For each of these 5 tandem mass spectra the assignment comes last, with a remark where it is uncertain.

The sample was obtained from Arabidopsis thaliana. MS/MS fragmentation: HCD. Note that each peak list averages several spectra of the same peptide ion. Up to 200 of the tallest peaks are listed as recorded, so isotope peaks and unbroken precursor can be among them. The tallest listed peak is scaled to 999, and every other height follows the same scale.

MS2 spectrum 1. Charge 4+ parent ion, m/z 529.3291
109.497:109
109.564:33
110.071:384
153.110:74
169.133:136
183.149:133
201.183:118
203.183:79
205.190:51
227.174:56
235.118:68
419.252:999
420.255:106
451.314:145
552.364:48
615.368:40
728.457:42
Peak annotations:
b1	419.252
imm H	110.071
y1	451.314
b1 isotope	420.255
HP internal	235.118
LL internal	227.174
y2	552.364
b4	728.457
b3	615.368
Matches:
  (+304.21)-NPVLLLHPLGGFTK(+304.21), high
Explained intensity: 72%

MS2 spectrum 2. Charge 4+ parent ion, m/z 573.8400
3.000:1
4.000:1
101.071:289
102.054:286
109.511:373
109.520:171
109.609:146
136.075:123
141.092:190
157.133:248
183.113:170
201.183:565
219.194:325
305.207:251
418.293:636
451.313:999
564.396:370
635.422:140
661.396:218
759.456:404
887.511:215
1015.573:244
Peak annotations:
y1	451.313
b1	418.293
b4	759.456
y2	564.396
imm Q	101.071
imm E	102.054
tag ion	305.207
b7	1015.573
b5	887.511
Matches:
  (+304.21)-LNQVQAGLSALEEALK(+304.21), high
Explained intensity: 58%

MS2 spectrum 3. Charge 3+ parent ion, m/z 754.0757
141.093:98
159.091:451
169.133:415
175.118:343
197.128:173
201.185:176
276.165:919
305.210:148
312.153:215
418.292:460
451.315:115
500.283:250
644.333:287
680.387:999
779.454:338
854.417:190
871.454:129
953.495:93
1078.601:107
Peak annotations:
b3	680.387
y2	276.165
b1	418.292
PV-CO internal	169.133
y1	175.118
b4	779.454
y6	644.333
PVD internal	312.153
PV internal	197.128
tag ion	305.210
y8	871.454
b7	1078.601
Matches:
  (+304.21)-IFN(+0.98)VLGEPVDNLGPVDTR, high
Explained intensity: 77%

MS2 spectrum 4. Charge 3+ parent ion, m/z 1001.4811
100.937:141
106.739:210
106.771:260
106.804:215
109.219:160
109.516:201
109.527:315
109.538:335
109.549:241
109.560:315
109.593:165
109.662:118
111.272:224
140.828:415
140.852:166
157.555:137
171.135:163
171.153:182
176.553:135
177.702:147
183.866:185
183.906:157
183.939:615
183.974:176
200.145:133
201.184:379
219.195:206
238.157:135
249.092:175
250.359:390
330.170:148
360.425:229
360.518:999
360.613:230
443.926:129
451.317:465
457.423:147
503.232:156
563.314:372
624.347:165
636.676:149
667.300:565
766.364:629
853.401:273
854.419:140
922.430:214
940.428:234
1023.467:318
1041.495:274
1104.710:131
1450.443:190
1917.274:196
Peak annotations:
b4	766.364
b3	667.300
y1	451.317
b7-H2O	1023.467
b7	1041.495
b5	853.401
b6	940.428
b6-H2O	922.430
TID internal	330.170
b5 isotope	854.419
Matches:
  (+304.21)-C(+57.02)SDVSSTIDSSLTMVM(+15.99)GDDMVK(+304.21), low
  (+304.21)-C(+57.02)SDVSSTIDSSLTMVMGDDM(+15.99)VK(+304.21), very low
  (+304.21)-C(+57.02)SDVSSTIDSSLTM(+15.99)VMGDDMVK(+304.21), very low
These differ only in where the modification sits.

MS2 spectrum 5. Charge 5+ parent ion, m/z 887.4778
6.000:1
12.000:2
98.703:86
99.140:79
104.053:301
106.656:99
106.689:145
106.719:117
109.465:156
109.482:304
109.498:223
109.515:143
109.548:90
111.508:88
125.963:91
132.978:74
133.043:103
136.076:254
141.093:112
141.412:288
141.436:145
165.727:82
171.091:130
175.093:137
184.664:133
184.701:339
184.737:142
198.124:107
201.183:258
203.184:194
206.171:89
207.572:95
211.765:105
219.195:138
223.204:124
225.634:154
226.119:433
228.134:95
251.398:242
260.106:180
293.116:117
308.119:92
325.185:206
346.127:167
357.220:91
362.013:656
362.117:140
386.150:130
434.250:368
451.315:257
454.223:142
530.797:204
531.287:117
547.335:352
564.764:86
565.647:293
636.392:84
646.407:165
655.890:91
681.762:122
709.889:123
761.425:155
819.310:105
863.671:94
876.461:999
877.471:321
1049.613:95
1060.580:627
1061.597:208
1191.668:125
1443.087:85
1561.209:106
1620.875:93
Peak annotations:
b5	876.461
b7	1060.580
b1	434.250
b2	547.335
b5 isotope	877.471
imm M	104.053
y1	451.315
imm Y	136.076
b7 isotope	1061.597
PQV internal	325.185
TED internal	346.127
b3	646.407
b4	761.425
PQVE internal	454.223
C(+57.02)PQ internal	386.150
imm C(cam)	133.043
Matches:
  (+304.21)-ELVDDLAMQVAAC(+57.02)PQVEYLVTEDVSEEIVK(+304.21)K(+304.21), high
Explained intensity: 36%